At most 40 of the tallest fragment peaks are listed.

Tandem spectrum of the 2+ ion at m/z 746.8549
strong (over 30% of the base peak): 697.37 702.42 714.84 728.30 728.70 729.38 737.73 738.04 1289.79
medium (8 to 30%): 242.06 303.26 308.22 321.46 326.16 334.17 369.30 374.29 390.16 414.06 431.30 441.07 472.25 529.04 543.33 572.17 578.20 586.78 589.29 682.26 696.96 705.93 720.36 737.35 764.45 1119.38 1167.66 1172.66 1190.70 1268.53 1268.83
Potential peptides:
1) SHTGTGGM(ox)SSSLAVGK (fairly confident)
Modified residues: oxidation on M8
Share of listed intensity explained: 25%
Backbone bonds with an ion: 5 of 15
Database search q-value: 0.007
Neutral mass: 1491.695 Da
Residues the ladder does not order: S1-H2, G4-L12, G15-K16
Ion assignments: [(737.73, "precursor-H2O²⁺"), (1289.79, "b14"), (1268.53, "y14"), (1167.66, "y13"), (308.22, "b3-H2O"), (1190.70, "b13"), (374.29, "y4"), (303.26, "y3"), (326.16, "b3"), (1119.38, "b12"), (1172.66, "b13-H2O")]

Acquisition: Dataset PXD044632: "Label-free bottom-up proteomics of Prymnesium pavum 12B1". The sample derives from Prymnesium parvum. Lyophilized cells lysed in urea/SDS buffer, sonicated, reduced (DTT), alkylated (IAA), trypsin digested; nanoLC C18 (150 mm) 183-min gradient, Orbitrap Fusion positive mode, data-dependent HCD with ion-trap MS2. Recorded for this sample: strain: 12B1; material: lyophilized cell pellet; extract: tryptic peptides (urea/SDS lysate). Protease for the digest: trypsin. Mass spectrometer: Orbitrap Fusion. Fragmentation method: CID. Fragment m/z values are accurate only to about 0.5.